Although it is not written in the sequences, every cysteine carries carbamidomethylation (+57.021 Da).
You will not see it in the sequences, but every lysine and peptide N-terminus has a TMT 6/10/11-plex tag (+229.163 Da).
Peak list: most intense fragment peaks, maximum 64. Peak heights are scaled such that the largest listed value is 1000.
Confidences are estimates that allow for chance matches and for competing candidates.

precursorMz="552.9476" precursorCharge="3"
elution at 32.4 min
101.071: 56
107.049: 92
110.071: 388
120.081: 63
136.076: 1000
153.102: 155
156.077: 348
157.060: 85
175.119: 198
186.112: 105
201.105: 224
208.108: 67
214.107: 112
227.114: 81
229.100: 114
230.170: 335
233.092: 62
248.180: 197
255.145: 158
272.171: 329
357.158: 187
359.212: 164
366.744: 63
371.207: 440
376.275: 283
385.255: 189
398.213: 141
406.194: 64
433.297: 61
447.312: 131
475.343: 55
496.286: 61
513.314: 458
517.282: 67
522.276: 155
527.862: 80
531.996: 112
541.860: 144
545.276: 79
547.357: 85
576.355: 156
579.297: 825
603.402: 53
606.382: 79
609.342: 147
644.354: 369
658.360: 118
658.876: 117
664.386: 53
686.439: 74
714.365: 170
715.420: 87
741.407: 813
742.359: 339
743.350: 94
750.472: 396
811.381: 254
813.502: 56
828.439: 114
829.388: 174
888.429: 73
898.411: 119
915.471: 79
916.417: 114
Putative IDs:
1) EYGYSSPMQIPR (almost certain, 99%)
Calculated mass: 1655.8180 Da; Mass error: +1.8 ppm; Explained intensity: 62%; Source protein: Large ribosomal subunit protein uL5 (rplE, A0A6P1ZE47); Organism: Oceanidesulfovibrio marinus; Observed mass: 1655.821 Da
Peak annotations: y1 at 175.119; y2 at 272.171; y3 at 385.255; y4 at 513.314; y5 at 644.354; y6 at 741.407; y6++ at 371.207; y7 at 828.439; y8 at 915.471; b1 at 359.212; b2 at 522.276; b3 at 579.297; b4 at 742.359; b5 at 829.388; b6 at 916.417; y2-NH3 at 255.145; y4-NH3 at 496.286; b5-H2O at 811.381; b6-H2O at 898.411; a4 at 714.365; a6 at 888.429; internal PM-CO at 201.105; internal PM at 229.100; internal PMQ at 357.158; immonium Q at 101.071; immonium Y at 136.076; intact tag at 230.170

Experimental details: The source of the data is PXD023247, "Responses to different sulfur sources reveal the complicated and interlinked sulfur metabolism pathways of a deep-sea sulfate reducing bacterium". Sample from Oceanidesulfovibrio marinus. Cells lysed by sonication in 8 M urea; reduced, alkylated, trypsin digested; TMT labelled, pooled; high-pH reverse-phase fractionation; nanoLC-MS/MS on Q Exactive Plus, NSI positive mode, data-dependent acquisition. Experimental condition: run type: fraction series; strain: CS1; material: cells. Proteolysis: trypsin. Acquisition details: instrument Q Exactive Plus, fragmentation HCD.